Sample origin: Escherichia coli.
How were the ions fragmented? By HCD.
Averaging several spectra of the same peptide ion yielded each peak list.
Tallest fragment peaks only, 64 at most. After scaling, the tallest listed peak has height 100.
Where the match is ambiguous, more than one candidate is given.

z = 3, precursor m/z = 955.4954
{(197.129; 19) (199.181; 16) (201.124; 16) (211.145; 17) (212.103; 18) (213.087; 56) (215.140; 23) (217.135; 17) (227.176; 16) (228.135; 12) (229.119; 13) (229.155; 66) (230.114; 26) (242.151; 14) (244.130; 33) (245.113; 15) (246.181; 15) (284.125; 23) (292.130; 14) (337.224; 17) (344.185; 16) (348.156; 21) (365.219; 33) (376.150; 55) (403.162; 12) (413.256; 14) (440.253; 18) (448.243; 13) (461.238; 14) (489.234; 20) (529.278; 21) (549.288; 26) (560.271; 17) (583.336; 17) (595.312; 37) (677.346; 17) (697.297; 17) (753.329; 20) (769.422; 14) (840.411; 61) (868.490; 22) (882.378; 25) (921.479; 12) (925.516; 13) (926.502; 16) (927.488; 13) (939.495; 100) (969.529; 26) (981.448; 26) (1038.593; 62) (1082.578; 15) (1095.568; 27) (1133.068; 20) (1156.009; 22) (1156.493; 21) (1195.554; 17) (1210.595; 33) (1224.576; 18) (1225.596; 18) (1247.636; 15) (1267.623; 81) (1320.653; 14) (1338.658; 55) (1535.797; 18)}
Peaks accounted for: y2 +VK (246.181), y4 +SD (448.243), y5 +T (549.288), y6 +Q (677.346), y7 +Y (840.411), y10 +GVV (1095.568), y11 +N(deam) (1210.595), y12 +G (1267.623), y13 +A (1338.658), b2 +LL (227.176), b3 +W (413.256), b6 +VEQ (769.422), b7 +V (868.490), b9 +AV (1038.593), y2-NH3 (229.155), y3-NH3 (344.185), y8-H2O (921.479), y8-H2O++ (461.238), y13-H2O (1320.653), a2 (199.181), int. VP (197.129), int. VE-CO (201.124), int. QT-H2O (212.103), int. PD (213.087), int. QV (228.135), int. VE (229.119), int. QT (230.114), int. LAG (242.151), int. YQ (292.130), int. PDY (376.150), int. PDYL (489.234), int. PDYLA (560.271)
Match: LLWVEQVAVPDYLAGN(deam)GVVYQTSDVK, secure
PTMs: deamidation on N16 | Elemental formula: C132H202N30O41 | Explained intensity: 55% | Order not shown by the fragments: V4-Q6, A8-V9, P10-L13, G17-V19, S23-D24, V25-K26